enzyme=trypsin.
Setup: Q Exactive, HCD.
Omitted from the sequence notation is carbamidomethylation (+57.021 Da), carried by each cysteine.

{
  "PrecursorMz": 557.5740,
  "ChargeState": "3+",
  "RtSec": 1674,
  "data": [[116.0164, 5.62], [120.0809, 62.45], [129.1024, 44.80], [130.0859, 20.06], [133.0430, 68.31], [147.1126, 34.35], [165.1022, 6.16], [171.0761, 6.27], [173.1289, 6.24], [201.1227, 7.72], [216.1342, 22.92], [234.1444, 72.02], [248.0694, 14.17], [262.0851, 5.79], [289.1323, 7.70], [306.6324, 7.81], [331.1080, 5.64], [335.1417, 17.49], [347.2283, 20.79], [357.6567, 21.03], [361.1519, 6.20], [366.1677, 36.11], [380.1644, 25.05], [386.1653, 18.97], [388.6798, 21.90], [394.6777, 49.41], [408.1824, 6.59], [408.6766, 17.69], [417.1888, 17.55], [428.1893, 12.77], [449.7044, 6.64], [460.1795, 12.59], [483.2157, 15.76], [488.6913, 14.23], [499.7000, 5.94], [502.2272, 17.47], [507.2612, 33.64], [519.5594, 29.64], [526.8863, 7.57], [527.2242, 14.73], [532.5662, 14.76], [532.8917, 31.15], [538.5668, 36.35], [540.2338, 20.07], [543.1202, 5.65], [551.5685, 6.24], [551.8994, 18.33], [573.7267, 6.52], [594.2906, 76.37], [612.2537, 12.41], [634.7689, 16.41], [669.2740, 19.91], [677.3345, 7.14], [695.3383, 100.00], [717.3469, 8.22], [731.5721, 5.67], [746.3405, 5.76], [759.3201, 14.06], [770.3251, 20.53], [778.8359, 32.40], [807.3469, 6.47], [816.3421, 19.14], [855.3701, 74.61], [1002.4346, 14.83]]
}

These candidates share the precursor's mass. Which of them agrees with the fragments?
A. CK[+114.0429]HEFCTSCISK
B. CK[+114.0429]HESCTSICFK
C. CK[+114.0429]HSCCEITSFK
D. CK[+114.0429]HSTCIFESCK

Chosen: A (CK[+114.0429]HEFCTSCISK). The counts of b and y ions that match are 16 for A, 6 for B, 3 for C and 3 for D.

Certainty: 0.99
Peak identities: 147.1126 y1 +K; 234.1444 y2 +S; 347.2283 y3 +I; 507.2612 y4 +C; 594.2906 y5 +S; 695.3383 y6 +T; 855.3701 y7 +C; 428.1893 y7^2+; 1002.4346 y8 +F; 634.7689 y10^2+ +HE; 540.2338 b3 +CK[+114.0429]H; 669.2740 b4 +E; 335.1417 b4^2+; 816.3421 b5 +F; 408.6766 b5^2+; 488.6913 b6^2+ +C; 129.1024 y1-H2O; 130.0859 y1-NH3; 216.1342 y2-H2O; 289.1323 y5-NH3^2+; 573.7267 b8-H2O^2+; 133.0430 a1; 551.5685 precursor-H2O^3+; 551.8994 precursor-NH3^3+; 173.1289 internal IS-CO; 201.1227 internal IS; 248.0694 internal SC; 262.0851 internal CT; 361.1519 internal SCI; 120.0809 immonium F